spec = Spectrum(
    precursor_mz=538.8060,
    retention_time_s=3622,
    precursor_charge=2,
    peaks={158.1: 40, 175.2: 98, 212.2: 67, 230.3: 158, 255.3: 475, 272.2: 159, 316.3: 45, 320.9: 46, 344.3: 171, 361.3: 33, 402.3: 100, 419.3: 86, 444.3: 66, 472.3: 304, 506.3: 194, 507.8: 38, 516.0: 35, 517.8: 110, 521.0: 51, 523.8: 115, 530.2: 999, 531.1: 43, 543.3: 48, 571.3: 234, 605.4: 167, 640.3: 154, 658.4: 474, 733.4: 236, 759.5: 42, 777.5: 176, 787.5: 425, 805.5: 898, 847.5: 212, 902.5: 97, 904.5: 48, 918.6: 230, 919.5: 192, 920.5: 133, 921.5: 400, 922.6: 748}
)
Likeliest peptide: [TMT6plex]-NQVSFPR
Probability: 99%
Theoretical neutral mass: 1075.5977 Da; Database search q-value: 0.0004; From protein: Ribosomal protein L15 (PAPYR_7334, A0ABQ8UDB3); Protein's organism: Paratrimastix pyriformis; Measured neutral mass: 1075.597 Da
Annotation: 158.1 (y1-NH3); 175.2 (y1); 272.2 (y2); 316.3 (a1); 344.3 (b1); 402.3 (y3-NH3); 419.3 (y3); 444.3 (a2); 472.3 (b2); 506.3 (y4); 530.2 (parent-H2O++); 543.3 (a3); 571.3 (b3); 605.4 (y5); 640.3 (b4-H2O); 658.4 (b4); 733.4 (y6); 777.5 (a5); 787.5 (b5-H2O); 805.5 (b5); 902.5 (b6)

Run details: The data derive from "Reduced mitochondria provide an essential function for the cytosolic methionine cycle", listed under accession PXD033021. Sample species: Paratrimastix pyriformis. Sample details: material: cells; tmt channels: differential centrifugation subcellular fractions (LOPIT). enzyme=trypsin. Instrument used: Orbitrap Fusion. Fragmentation used: CID. Fragment m/z values are accurate only to about 0.5.